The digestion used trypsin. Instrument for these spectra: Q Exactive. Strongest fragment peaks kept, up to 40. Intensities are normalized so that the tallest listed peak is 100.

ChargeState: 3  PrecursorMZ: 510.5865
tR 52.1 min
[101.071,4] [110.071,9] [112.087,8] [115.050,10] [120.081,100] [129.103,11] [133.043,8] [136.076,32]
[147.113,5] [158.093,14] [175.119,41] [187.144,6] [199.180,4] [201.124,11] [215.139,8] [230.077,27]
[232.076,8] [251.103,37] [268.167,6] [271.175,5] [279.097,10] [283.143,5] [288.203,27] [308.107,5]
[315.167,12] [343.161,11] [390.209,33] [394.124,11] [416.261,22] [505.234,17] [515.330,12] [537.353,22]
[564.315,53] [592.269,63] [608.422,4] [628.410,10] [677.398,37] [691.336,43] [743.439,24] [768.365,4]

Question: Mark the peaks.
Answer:
mz,ion
175.12,y(1) +R
390.21,y(3) +TN
505.23,y(4) +D
592.27,y(5) +S
691.34,y(6) +V
215.14,b(2) +IT
158.09,y(1)-NH3
268.17,b(3)-H2O
187.14,a(2)
232.08,int(AC(cam))
308.11,int(C(cam)F)
112.09,R-NH3 immonium
120.08,F immonium
133.04,C(cam) immonium

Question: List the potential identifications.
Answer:
  ITAC(cam)FFVVSDTNR | 99%
Likely also present: GGDLIFEIR, 2+, precursor 510.28. Ions: b(2) 115.05, b(3) 230.08, y(2) 288.20, b(4) 343.16, y(4) 564.32, y(5) 677.40